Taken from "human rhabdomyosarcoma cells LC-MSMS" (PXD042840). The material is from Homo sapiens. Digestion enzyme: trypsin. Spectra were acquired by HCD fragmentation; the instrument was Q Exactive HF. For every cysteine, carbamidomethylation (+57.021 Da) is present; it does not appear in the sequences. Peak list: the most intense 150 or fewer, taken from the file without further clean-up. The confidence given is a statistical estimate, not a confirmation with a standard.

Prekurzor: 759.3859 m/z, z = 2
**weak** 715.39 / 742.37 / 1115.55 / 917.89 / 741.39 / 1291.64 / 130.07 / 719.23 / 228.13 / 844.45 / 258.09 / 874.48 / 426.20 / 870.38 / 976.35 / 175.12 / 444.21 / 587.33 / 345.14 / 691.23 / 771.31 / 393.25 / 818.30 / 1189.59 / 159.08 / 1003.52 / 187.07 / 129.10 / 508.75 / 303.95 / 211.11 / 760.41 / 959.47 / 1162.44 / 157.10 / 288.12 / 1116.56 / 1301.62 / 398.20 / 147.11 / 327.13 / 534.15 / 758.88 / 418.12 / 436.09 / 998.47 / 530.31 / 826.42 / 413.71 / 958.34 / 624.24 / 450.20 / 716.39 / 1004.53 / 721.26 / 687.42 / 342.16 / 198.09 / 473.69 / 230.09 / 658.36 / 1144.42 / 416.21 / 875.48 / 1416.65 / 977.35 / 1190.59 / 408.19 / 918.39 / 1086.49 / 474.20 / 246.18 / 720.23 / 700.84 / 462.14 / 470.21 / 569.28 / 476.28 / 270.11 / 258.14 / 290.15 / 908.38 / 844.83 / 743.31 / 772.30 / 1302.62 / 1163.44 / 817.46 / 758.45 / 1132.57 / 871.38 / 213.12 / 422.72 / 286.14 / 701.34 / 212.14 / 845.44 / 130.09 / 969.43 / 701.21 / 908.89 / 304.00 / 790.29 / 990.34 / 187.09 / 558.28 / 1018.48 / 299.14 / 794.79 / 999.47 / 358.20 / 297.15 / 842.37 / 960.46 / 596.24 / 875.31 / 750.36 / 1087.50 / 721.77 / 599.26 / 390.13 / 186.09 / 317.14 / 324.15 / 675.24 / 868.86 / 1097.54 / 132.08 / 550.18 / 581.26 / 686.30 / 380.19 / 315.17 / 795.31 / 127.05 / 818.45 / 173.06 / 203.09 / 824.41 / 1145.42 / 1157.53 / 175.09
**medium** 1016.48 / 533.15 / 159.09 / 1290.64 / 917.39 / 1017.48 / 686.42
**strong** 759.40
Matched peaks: y1 175.12; b2-NH3 211.11; b2 228.13; y4 476.28; y10-NH3^2+ 558.28; y6 686.42; y6 iso1 687.42; y13-H2O^2+ 700.84; y13-H2O^2+ iso1 701.34; y7 817.46; y8 874.48; y8 iso1 875.48; y9 1003.52; y9 iso1 1004.53; y10-NH3 1115.55; y10-NH3 iso1 1116.56; y10 1132.57; y11 1189.59; y11 iso1 1190.59; y12 1290.64; y12 iso1 1291.64
Candidate: VQTGEEGMPLSTIR, probability 0.99
PTMs: none; Monoisotopic mass: 1516.7555 Da; Mass error: +1.1 ppm; Backbone bonds with an ion: 9 of 13; Protein match: Cyclin-dependent kinase 6 (CDK6, Q00534); Position in protein: 47-60; Organism: Homo sapiens; Precursor neutral mass: 1516.757 Da; Order taken from the database: V1-Q2, P9-L10, S11-I13
Probable co-eluting peptide: VGTGEPCCDWVGDEGAGHFVK, charge 3, m/z 759.66; its peaks: y1 147.11; b2 157.10; y2 246.18; b4 315.17; y3 393.25; b5 444.21; y4 530.31; y5 587.33; y6 658.36; y7 715.39; b9 976.35; y10 1016.48; b10 1162.44; y12 1301.62